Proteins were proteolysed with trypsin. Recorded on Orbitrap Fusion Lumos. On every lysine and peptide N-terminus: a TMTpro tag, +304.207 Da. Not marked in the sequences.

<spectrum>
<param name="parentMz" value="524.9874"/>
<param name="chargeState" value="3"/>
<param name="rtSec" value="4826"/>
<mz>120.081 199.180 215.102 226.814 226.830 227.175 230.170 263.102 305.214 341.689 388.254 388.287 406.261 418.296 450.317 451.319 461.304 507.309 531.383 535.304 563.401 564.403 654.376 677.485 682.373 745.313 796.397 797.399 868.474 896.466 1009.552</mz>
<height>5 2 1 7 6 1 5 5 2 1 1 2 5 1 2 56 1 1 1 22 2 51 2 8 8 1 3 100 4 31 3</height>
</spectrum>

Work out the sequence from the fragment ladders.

The uncharged mass of the precursor at m/z 524.9874 (3+) is 1571.940 Da.

Stepping through the y ions from the C-terminus, beginning from water plus a proton (19.018):
y1 451.319: +432.301 = K(+304.21)
y2 564.403: +113.084 = L/I
y3 677.485: +113.082 = L/I
Gap from the last y ion to MH+: 895.46 = an unread stretch

From the N-terminus, the b series, with one proton (1.007) as its origin:
b1 406.261: +405.254 = T with the terminal +304.21
b2 535.304: +129.043 = E
b3 682.373: +147.069 = F
b4 797.399: +115.026 = D
b5 896.466: +99.067 = V
b6 1009.552: +113.086 = L/I
Subtracting water and the last b ion from MH+: 545.39 = a gap that could be K(+304.21) + L/I

Peptide match TEFDVILK; calc. mass 1571.942 Da. These steps cannot tell L from I.

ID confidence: firm, 99%
Identified fragments: 451.319 = y1, 564.403 = y2, 677.485 = y3, 406.261 = b1, 535.304 = b2, 682.373 = b3, 797.399 = b4, 896.466 = b5, 1009.552 = b6, 507.309 = a2, 654.376 = a3, 868.474 = a5, 199.180 = internal IL-CO, 215.102 = internal DV, 227.175 = internal IL, 263.102 = internal FD, 120.081 = imm(F), 305.214 = cleaved tag